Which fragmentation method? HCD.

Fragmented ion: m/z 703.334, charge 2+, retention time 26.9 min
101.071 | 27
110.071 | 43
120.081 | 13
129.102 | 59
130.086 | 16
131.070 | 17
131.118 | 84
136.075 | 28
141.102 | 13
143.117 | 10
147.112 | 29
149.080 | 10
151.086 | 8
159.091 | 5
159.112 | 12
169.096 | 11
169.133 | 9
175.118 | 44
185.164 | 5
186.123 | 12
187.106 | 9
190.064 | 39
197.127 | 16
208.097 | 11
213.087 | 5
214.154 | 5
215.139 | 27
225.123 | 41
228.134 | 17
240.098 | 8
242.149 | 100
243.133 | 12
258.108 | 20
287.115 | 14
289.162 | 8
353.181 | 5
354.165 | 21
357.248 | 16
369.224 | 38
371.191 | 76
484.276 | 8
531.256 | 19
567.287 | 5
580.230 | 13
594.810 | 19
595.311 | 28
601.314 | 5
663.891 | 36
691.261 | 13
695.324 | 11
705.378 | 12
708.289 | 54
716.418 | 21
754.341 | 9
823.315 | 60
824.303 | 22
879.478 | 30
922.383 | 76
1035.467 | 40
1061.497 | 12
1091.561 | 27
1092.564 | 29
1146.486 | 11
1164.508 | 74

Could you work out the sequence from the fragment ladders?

With m/z 703.334 and charge 2+, the precursor has a neutral mass of 1404.653 Da.

y series, read from the C-terminus, beginning at water plus a proton (19.018):
y1 175.118: +156.100 = R
y2 289.162: +114.044 = N
y4 580.230: +291.068 = a gap (could be C(+57.02) + M, in either order)
y5 708.289: +128.059 = Q
y6 823.315: +115.026 = D
y7 922.383: +99.068 = V
y8 1035.467: +113.084 = L/I
y9 1164.508: +129.041 = E
From the last y ion up to MH+: 241.15 = a gap (could be L/I + Q, in either order)

For the b series, read from the N-terminus and start from a proton (1.007):
b2 242.149: +241.142 = a gap (could be L/I + Q, in either order)
b3 371.191: +129.042 = E
b4 484.276: +113.085 = L/I

Putting the steps together: [gap 241.142]ELVDQ[gap 291.068]NR. This is not a full sequence. Leu and Ile weigh the same, so both are written L.

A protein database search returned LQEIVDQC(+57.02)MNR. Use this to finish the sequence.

The gap of 241.142 is LQ, calculated 241.143.
The gap of 291.068 is C(+57.02)M, calculated 291.071.
Whole peptide: calculated 1404.649 Da, measured 1404.653.

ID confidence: strong
Peak annotations: b2 (242.15) | b3 (371.19) | y7 (922.38) | y9 (1164.51) | y6 (823.32) | y5 (708.29) | y1 (175.12) | b2-NH3 (225.12) | y8 (1035.47) | internal EI-CO (215.14) | imm. Q (101.07) | b3-NH3 (354.17) | internal QE (258.11) | y4 (580.23) | y5-NH3 (691.26) | internal EI (243.13) | internal QE-H2O (240.10) | b4 (484.28) | y2 (289.16) | b3-H2O (353.18) | a2 (214.15)